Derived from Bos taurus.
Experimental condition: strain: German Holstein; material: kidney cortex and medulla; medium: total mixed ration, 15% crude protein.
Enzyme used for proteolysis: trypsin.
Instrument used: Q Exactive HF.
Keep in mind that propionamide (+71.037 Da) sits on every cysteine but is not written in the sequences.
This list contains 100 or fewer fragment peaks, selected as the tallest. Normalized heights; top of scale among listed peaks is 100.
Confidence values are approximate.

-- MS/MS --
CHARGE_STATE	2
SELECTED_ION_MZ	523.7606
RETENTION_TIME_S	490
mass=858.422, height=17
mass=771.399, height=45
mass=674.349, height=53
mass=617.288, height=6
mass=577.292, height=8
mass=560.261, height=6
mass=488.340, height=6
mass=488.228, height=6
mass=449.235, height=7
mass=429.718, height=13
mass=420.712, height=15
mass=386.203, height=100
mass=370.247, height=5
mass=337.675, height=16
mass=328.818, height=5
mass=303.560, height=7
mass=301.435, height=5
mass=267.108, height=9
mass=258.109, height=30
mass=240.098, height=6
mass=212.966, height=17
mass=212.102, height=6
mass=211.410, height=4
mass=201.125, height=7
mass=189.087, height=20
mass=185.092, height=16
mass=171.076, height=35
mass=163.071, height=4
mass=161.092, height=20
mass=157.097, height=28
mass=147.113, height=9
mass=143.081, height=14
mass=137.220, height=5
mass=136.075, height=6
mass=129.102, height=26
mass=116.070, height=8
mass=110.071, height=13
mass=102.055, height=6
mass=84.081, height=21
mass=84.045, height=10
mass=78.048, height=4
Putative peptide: STSPPQSQSK
How sure: firm
Mods: none; Molecular formula: C42H71N13O18; Share of listed intensity explained: 77%; Backbone bonds with an ion: 6 of 9; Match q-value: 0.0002
Peak identities:
147.113	y1
449.235	y4
577.292	y5
674.349	y6
337.675	y6²⁺
771.399	y7
386.203	y7²⁺
858.422	y8
429.718	y8²⁺
189.087	b2
129.102	y1-H2O
560.261	y5-NH3
420.712	y8-H2O²⁺
171.076	b2-H2O
258.109	b3-H2O
161.092	a2
157.097	internal SP-CO
185.092	internal SP
84.045	Imm-Q-NH3
84.081	Imm-K-NH3